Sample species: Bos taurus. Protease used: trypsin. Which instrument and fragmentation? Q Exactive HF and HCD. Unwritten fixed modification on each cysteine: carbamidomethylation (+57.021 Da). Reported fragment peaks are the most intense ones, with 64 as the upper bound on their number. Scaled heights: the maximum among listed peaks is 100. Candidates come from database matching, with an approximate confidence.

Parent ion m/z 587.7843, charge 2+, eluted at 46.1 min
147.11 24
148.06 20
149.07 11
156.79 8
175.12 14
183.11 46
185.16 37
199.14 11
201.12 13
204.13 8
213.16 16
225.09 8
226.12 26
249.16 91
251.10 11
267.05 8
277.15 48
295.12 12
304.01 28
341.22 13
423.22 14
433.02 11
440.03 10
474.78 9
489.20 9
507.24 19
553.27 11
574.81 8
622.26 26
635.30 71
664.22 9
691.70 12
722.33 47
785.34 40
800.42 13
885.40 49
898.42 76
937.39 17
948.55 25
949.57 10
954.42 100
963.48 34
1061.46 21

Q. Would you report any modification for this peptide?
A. No, none to report.

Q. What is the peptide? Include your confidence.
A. IYLYDTSDGK
Estimated confidence: firm, 99%
Other possibilities: none found

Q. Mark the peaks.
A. 147.11 y1; 204.13 y2; 249.16 a2; 277.15 b2; 507.24 y5; 622.26 y6; 785.34 y7; 898.42 y8

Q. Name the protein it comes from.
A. Tudor and KH domain-containing protein (TDRKH, A0AAA9SM86), residues 486 to 495.

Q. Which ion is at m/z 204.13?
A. Ion y2 is the peak at m/z 204.13: the last 2 residues (GK), charge 1+.